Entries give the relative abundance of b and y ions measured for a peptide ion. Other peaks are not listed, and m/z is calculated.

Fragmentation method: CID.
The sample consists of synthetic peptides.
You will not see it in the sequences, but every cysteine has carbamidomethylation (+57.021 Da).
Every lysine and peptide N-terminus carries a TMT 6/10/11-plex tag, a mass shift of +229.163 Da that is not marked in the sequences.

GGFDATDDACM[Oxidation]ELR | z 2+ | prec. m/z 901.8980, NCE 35
1008.4471 (100) b8
606.3085 (99) b4
1197.4874 (64) y10
795.3488 (58) y6
910.3757 (17) y7
288.2030 (12) y2
1515.5929 (12) b12
677.3456 (9) b5
1079.4843 (9) b9
778.3933 (7) b6
1239.5149 (7) b10
491.2816 (6) b3
1312.5144 (6) y11
1628.6770 (6) b13
1126.4503 (5) y9
1516.6042 (5) y13
1025.4027 (4) y8
1386.5503 (3) b11
287.1917 (2) b1
344.2131 (2) b2
417.2456 (2) y3
724.3116 (2) y5
730.2950 (2) y12^2
758.8058 (2) y13^2
1459.5828 (2) y12

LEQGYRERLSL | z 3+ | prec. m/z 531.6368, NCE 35
472.2969 (100) b2
488.3191 (100) y4
561.3067 (73) y9^2
657.3769 (27) b4
343.2543 (18) b1
553.2956 (18) b7^2
617.3617 (18) y5
625.8280 (18) y10^2
600.3555 (9) b3

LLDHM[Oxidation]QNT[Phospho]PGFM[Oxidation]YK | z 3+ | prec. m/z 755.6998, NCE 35
705.8199 (100) y9^2
494.2622 (50) y6^2
987.5171 (44) y6
708.4242 (17) b4
686.3745 (15) y3
549.2842 (14) b7^2
376.2757 (13) y1
539.3391 (13) y2
571.3653 (8) b3
639.7912 (8) b8^2
641.7906 (8) y8^2
790.3625 (7) b11^2
833.4429 (7) y4
855.4596 (7) b5
863.8802 (7) b12^2
945.4119 (6) b13^2
492.2627 (5) b6^2
890.4644 (5) y5
688.3176 (4) b9^2
716.8283 (4) b10^2
847.8671 (4) y11^2
1097.5610 (4) b7
428.2334 (3) b5^2
584.7692 (3) y7^2
779.3376 (3) y10^2
983.5182 (3) b6
1282.5741 (3) y8
343.2543 (2) b1
343.6909 (2) y3^2
417.2251 (2) y4^2
445.7358 (2) y5^2
456.3383 (2) b2
905.3806 (2) y12^2
961.9226 (2) y13^2
1168.5311 (2) y7
354.7157 (1) b4^2

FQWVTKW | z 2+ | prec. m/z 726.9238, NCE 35
624.8789 (100) b6^2
663.4027 (35) y3
691.3765 (23) b3
948.5505 (23) y5
505.2972 (22) b2
762.4711 (19) y4
790.4449 (17) b4
377.2386 (16) b1
562.3550 (15) y2
1076.6090 (14) y6
891.4926 (8) b5
538.8082 (3) y6^2
474.7789 (2) y5^2

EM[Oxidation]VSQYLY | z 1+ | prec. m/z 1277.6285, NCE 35
1096.5546 (100) b7
983.4705 (63) b6
919.4230 (49) y7
820.4072 (25) b5
605.3166 (8) b3
692.3486 (6) b4
506.2482 (5) b2
359.2128 (2) b1

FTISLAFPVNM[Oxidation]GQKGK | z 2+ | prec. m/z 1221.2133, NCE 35
1432.8346 (100) y9
1009.5920 (87) b7
862.5236 (66) b6
1579.9031 (36) y10
791.4865 (21) b5
1650.9402 (19) y11
1205.7131 (17) b9
1033.0977 (15) y15^2
678.4024 (14) b4
790.5551 (13) y3
1651.8716 (13) b13
591.3704 (12) b3
1005.0684 (12) b14^2
975.6351 (11) y5
1851.0563 (11) y13
376.2757 (10) y1
825.9737 (10) y11^2
1466.7915 (8) b11
982.5738 (7) y14^2
1319.7561 (6) b10
433.2972 (5) y2
478.2863 (5) b2
918.6136 (5) y4
1106.6448 (5) b8
1335.7819 (5) y8
1764.0243 (5) y12
377.2386 (4) b1
882.5157 (4) y12^2
926.0318 (4) y13^2
1122.6705 (4) y6
1236.7135 (3) y7
1523.8130 (3) b12
1964.1404 (3) y14
668.3946 (2) y8^2
716.9210 (2) y9^2

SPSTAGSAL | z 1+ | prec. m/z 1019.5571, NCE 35
888.4624 (100) b8
703.3621 (74) y8
817.4253 (72) b7
673.3718 (51) b5
730.3933 (30) b6
602.3347 (25) b4
501.2870 (15) b3
317.2022 (13) b1
519.2773 (4) y6
414.2550 (2) b2
606.3093 (2) y7
418.2296 (1) y5

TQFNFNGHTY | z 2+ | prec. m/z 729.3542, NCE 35
638.8173 (100) b9^2
588.2934 (32) b8^2
1038.5206 (17) b7
981.4991 (12) b6
867.4562 (6) b5
1175.5795 (5) b8
459.2765 (4) b2
606.3448 (3) b3
283.1288 (2) y2
420.1878 (2) y3
477.2092 (2) y4
591.2521 (2) y5
852.3635 (2) y7
331.2179 (1) b1
738.3206 (1) y6
999.4319 (1) y8
1127.4905 (1) y9

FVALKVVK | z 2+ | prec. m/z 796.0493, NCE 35
1215.8229 (100) b7
1116.7545 (96) b6
1115.7916 (86) y6
608.4151 (82) b7^2
376.2757 (72) y1
558.8809 (62) b6^2
476.3070 (61) b2
1017.6861 (59) b5
377.2386 (56) b1
931.6705 (56) y4
1214.8601 (53) y7
475.3441 (52) y2
574.4125 (52) y3
547.3442 (51) b3
1044.7545 (44) y5
660.4282 (33) b4
509.3467 (23) b5^2
522.8809 (16) y5^2
466.3389 (9) y4^2